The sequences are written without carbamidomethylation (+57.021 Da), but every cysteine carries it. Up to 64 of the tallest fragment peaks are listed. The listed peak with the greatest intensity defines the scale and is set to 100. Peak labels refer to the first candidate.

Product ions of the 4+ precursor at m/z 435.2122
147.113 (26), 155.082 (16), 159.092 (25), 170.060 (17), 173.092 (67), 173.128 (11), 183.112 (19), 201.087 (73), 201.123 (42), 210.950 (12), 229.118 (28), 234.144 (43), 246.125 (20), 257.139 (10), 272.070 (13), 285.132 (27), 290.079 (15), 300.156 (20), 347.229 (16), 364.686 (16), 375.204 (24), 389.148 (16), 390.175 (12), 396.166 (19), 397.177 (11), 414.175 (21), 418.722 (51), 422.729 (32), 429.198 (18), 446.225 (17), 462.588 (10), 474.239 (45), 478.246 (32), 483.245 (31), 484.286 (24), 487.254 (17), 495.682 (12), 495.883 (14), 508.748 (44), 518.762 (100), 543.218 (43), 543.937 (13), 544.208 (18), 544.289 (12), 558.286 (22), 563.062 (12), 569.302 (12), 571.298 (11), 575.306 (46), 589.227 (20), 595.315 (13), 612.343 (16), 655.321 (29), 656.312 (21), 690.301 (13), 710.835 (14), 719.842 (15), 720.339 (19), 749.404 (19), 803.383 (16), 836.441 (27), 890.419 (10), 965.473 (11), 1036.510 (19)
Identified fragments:
| m/z | ion |
|---|---|
| 518.762 | y9^2 |
| 201.087 | b2 |
| 173.092 | a2 |
| 418.722 | y7^2 |
| 575.306 | y10^2 |
| 474.239 | y8-H2O^2 |
| 234.144 | y2 |
| 201.123 | int. LS |
| 483.245 | y8^2 |
| 655.321 | y11^2 |
| 229.118 | int. EV |
| 836.441 | y7 |
| 147.113 | y1 |
| 484.286 | y4 |
| 375.204 | y6^2 |
| 300.156 | b3 |
| 589.227 | b5 |
| 183.112 | int. LS-H2O |
| 720.339 | y12^2 isotope |
| 1036.510 | y9 |
| 749.404 | y6 |
| 429.198 | b4 |
| 389.148 | int. VEC |
| 612.343 | y5 |
| 347.229 | y3 |
| 719.842 | y12^2 |
| 290.079 | int. EC |
| 710.835 | y12-H2O^2 |
| 595.315 | y5-NH3 |
| 272.070 | int. EC-H2O |
| 173.128 | int. LS-CO |
| 965.473 | y8 |
Leading candidate: AEVECLAESHQHLSK
Confidence in the match: confident, 99%
Formula: C72H116N22O26S | Error: +2.6 ppm | Explained intensity: 61% | Stretches of unproven order: A1-E2

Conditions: Sample source (organism): Homo sapiens. Sample details: strain: NB4; material: cells; medium: RPMI-1640; method: label-free nanoLC-MS/MS, Q Exactive, Top10 HCD. Peptide fragmentation: HCD.